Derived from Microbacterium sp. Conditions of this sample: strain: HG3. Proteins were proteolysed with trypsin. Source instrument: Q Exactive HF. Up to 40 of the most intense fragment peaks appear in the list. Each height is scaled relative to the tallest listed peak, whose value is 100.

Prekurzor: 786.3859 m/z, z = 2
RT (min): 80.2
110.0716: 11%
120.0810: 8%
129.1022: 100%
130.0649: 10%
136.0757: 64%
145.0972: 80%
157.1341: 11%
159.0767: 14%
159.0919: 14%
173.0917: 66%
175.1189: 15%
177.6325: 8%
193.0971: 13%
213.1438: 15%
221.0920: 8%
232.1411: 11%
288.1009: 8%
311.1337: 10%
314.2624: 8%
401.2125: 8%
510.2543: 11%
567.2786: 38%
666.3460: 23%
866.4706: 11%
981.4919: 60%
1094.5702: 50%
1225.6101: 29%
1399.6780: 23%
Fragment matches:
ion	m/z
y4	510.2543
y5	567.2786
y6	666.3460
y8	866.4706
y9	981.4919
y10	1094.5702
y11	1225.6101
y13	1399.6780
b2	173.0917
y1-H2O	129.1022
a2	145.0972
internal AS	159.0767
internal GY-CO	193.0971
internal GY	221.0920
immonium Y	136.0757
Leading candidate: TASSMIDTVVGYAEK
Conf.: 98%
Modifications: none; Molecular formula: C67H110N16O25S; Calculated monoisotopic mass: 1570.7549 Da; Error: +1.5 ppm; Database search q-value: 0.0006; Order not fixed by the main ion series: T1-A2, T8-V9, Y12-K15